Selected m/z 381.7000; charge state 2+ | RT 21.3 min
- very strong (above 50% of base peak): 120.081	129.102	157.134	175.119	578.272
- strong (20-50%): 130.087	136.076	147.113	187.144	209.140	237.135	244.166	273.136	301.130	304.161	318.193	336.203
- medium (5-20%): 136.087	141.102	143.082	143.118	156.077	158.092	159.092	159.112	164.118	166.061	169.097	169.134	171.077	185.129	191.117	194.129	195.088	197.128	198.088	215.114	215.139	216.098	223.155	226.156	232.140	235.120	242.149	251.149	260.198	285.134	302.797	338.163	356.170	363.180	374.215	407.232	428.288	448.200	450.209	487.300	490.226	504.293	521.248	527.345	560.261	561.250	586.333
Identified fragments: 175.119 = y1+ +R, 232.140 = y2+ +G, 363.180 = y3+ +M, 450.209 = y4+ +S, 521.248 = y5+ +A, 578.272 = y6+ +G, 185.129 = b2+ +AL, 242.149 = b3+ +G, 158.092 = y1-NH3+, 215.114 = y2-NH3+, 560.261 = y6-H2O+, 561.250 = y6-NH3+, 157.134 = a2+, 198.088 = internal GAS-H2O, 216.098 = internal GAS
Proposed sequence: ALGASMGR (very strong, 99%)
Protein: Peptidyl-prolyl cis-trans isomerase (fkpA, B4EYW5)
Residues: 48-55
Observed mass: 761.385 Da
Termini: one end was not made by the enzyme
Order taken from the database: A1-L2

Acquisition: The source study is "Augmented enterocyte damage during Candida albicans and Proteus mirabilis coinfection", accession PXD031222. The study's record names Candida albicans and Proteus mirabilis HI4320. Recorded for this sample: strain: HI4320; medium: KBM cell culture medium; treatment: none (unconditioned medium); time: 5 h. Proteolysis: trypsin. Recorded on Q Exactive HF.